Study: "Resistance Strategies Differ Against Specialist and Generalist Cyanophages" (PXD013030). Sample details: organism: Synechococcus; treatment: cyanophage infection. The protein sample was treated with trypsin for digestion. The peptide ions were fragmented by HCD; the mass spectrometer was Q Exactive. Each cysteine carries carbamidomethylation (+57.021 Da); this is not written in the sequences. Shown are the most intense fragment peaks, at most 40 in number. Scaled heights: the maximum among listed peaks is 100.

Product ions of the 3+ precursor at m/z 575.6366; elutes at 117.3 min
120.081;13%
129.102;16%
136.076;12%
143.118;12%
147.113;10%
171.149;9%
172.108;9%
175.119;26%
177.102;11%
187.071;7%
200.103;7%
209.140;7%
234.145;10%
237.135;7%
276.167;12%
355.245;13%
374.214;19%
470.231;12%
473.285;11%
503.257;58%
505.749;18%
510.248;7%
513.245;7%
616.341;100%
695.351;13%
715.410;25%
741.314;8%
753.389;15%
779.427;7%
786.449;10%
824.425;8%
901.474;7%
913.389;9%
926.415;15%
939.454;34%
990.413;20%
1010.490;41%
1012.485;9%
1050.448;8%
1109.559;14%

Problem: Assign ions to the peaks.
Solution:
y1 +R	175.119
y3 +QA	374.214
y4 +E	503.257
y5 +L	616.341
y6 +V	715.410
y7 +A	786.449
y8 +D	901.474
b3 +VVR	355.245
b7	753.389
b8 +A	824.425
b9 +D	939.454
b9^2	470.231
b10 +A	1010.490
b10^2	505.749
b11 +V	1109.559
a2	171.149
int. QA-28	172.108
int. GE	187.071
int. QA	200.103

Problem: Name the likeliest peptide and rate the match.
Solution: {"VVRPGEDADAVLEQAR": "99%"}

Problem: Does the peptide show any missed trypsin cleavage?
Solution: None.

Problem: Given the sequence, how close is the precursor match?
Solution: From the calculated m/z, 575.6357, an error of +1.5 ppm follows.

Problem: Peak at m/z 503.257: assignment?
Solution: Peak at m/z 503.257, assigned y4: the last 4 residues (EQAR), charge 1+.